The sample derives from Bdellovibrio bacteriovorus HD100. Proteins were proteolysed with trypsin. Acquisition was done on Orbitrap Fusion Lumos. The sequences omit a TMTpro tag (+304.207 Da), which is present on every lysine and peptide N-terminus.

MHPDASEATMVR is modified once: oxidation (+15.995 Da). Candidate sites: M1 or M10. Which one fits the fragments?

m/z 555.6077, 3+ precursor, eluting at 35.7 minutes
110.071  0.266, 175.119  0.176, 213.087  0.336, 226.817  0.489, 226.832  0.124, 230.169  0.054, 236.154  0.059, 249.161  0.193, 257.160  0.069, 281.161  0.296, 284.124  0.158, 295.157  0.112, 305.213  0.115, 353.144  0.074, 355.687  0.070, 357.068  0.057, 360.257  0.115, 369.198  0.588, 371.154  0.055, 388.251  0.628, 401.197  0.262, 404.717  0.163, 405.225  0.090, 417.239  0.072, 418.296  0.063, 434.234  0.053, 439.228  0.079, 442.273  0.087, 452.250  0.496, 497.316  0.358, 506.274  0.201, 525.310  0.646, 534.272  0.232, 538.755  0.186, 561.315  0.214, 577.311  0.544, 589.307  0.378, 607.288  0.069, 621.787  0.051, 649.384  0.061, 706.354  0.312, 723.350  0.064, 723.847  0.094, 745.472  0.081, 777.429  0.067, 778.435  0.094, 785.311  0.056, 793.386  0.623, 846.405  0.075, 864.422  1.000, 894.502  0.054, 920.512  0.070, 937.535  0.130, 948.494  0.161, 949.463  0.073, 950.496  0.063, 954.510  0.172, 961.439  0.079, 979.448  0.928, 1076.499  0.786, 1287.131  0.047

M1 is the site: M(+15.99)HPDASEATMVR. With the modification on M1 there is a fit to y(8) at 864.422, y(9) at 979.448 and y(10) at 1076.499; with it on M10 there is not.

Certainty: 99%
Assigned peaks:
- immonium H, 110.071
- y(1), 175.119
- int. PD, 213.087
- y(2)-NH3, 257.160
- int. PDA, 284.124
- b(2)++, 295.157
- whole tag, 305.213
- int. PDAS, 371.154
- b(4)++, 401.197
- y(3), 405.225
- b(1), 452.250
- y(4), 506.274
- b(2)-CH4SO, 525.310
- p-CH4SO+++, 534.272
- y(10)++, 538.755
- a(2), 561.315
- y(5), 577.311
- b(2), 589.307
- y(11)++, 607.288
- b(9)-H2O++, 621.787
- y(6), 706.354
- y(7), 793.386
- y(8)-H2O, 846.405
- y(8), 864.422
- y(9)-H2O, 961.439
- y(9), 979.448
- y(10), 1076.499